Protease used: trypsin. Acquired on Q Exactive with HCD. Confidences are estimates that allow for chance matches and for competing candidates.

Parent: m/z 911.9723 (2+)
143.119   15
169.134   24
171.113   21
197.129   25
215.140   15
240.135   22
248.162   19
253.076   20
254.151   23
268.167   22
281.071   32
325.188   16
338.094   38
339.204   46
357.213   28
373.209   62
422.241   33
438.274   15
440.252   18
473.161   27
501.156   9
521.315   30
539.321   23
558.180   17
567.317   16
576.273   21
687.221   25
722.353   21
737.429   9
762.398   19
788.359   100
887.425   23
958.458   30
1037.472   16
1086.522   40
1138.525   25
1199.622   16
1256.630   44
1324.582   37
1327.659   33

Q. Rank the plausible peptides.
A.
  VAEPVAGIQAVPDESNAR | 0.99

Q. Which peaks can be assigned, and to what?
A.
576.27: y5
788.36: y7 +PD
887.43: y8 +V
958.46: y9 +A
1086.52: y10 +Q
1199.62: y11 +I
1256.63: y12 +G
1327.66: y13 +A
762.40: y15^2+ +PV
171.11: b2 +VA
567.32: b6
737.43: b8 +GI
143.12: a2
539.32: a6
268.17: int(PVA)
325.19: int(PVAG)
438.27: int(PVAGI)

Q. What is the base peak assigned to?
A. m/z 788.359 corresponds to y7, i.e. the last 7 residues (PDESNAR), charge 1+.